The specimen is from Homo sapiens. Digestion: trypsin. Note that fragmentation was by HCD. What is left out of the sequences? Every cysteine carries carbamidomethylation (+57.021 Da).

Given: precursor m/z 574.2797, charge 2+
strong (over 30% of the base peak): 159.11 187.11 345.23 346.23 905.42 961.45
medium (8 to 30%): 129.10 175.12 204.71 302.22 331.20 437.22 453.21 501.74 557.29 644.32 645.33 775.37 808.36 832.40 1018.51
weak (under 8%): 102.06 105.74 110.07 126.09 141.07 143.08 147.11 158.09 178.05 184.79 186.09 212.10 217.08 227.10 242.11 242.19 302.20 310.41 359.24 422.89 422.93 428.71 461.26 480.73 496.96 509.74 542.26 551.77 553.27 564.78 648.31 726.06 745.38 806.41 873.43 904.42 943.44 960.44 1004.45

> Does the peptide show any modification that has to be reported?
No, there is none to report.

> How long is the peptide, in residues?
The peptide has 11 residues.

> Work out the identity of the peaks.
Imm-E at 102.06, y1-H2O at 129.10, y1 at 147.11, a2 at 159.11, b2 at 187.11, y3 at 331.20, y5 at 557.29, y6 at 644.32, y7 at 745.38, y8 at 832.40, y9-H2O at 943.44, y9 at 961.45

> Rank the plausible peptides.
SVESTSPEPSK (firm, 99%)